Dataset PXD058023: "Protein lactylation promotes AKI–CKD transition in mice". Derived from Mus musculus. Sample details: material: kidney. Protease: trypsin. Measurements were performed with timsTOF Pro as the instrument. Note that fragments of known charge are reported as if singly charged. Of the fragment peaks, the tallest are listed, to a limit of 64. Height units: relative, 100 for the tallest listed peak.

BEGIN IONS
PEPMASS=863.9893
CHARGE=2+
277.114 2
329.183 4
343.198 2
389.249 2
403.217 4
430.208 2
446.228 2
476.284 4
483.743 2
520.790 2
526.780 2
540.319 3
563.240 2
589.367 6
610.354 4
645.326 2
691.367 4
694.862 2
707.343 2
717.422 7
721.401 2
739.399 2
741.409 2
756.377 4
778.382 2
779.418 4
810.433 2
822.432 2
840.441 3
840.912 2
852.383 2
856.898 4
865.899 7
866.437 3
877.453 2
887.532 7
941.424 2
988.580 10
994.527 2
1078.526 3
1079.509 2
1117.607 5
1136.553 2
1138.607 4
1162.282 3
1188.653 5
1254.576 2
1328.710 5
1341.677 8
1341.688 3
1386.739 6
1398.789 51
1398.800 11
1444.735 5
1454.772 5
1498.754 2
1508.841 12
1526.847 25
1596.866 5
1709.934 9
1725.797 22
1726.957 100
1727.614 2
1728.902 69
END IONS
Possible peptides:
- TVQPLAETGLQLSK[hydroxyisobutyryl]R, 0.90
Chemical formula: C75H131N21O25; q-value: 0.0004; Species: Mus musculus; Precursor neutral mass: 1725.964 Da; Termini: one end was not made by the enzyme
Labelled peaks: 329.183 = b3 | 389.249 = y2 | 476.284 = y3 | 589.367 = y4 | 610.354 = b6 | 717.422 = y5 | 721.401 = b7-18 | 739.399 = b7 | 822.432 = b8-18 | 840.441 = b8 | 887.532 = y7 | 988.580 = y8 | 1117.607 = y9 | 1138.607 = b11 | 1188.653 = y10 | 1398.800 = y12 | 1508.841 = y13-18 | 1526.847 = y13 | 1726.957 = parent